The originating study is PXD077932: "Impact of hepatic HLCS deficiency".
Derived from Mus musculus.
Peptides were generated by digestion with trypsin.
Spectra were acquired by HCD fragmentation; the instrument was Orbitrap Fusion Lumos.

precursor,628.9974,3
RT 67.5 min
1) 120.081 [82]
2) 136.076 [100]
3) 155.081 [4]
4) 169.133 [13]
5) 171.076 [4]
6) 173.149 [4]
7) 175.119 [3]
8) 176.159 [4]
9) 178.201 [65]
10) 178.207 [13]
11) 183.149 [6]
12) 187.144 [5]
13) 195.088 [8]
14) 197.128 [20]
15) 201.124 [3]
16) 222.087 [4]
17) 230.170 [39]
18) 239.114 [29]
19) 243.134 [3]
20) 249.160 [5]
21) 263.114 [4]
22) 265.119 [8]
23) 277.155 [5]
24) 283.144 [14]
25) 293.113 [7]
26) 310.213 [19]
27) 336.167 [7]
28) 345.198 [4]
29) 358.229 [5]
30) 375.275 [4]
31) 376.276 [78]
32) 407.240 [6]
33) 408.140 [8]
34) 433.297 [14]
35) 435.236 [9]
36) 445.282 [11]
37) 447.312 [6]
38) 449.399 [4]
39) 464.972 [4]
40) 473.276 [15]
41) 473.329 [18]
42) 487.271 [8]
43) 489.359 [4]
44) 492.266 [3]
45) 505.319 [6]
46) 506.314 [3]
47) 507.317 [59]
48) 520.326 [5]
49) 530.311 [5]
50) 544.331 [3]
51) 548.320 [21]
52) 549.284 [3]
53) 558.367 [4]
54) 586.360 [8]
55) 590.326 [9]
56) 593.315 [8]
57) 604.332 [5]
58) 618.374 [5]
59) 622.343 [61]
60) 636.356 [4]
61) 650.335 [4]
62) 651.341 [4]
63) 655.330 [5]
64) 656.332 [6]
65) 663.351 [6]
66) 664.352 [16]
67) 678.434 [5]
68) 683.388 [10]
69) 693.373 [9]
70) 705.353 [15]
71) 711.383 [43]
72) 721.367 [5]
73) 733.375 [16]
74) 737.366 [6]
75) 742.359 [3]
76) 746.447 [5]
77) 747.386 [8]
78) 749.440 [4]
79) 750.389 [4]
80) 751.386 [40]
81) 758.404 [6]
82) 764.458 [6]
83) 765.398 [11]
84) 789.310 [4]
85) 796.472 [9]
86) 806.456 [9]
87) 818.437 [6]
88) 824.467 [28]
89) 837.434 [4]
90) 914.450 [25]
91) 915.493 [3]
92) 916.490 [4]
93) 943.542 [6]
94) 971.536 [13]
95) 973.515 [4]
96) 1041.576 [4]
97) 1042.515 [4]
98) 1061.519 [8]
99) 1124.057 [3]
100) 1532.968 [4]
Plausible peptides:
1. THPVLYLFYEDMK(+229.16) (prob. 99%)
Bonds covered: 11 of 12; Observed mass: 1883.970 Da; Order not fixed by the main ion series: T1-H2
Marked peaks: 120.081 -> imm(F), 136.076 -> imm(Y), 169.133 -> int PV-CO, 197.128 -> int PV, 230.170 -> cleaved tag, 239.114 -> b2, 249.160 -> int LY-CO, 265.119 -> int YE-CO, 277.155 -> int LY, 293.113 -> int YE, 310.213 -> int PVL, 336.167 -> b3, 376.276 -> y1, 407.240 -> a4, 408.140 -> int YED, 435.236 -> b4, 473.276 -> int PVLY, 507.317 -> y2, 520.326 -> a5, 530.311 -> b5-H2O, 548.320 -> b5, 586.360 -> int PVLYL, 604.332 -> y3-H2O, 622.343 -> y3, 683.388 -> a6, 693.373 -> b6-H2O, 711.383 -> b6, 733.375 -> y4-H2O, 751.386 -> y4, 796.472 -> a7, 806.456 -> b7-H2O, 824.467 -> b7, 914.450 -> y5, 943.542 -> a8, 971.536 -> b8, 1061.519 -> y6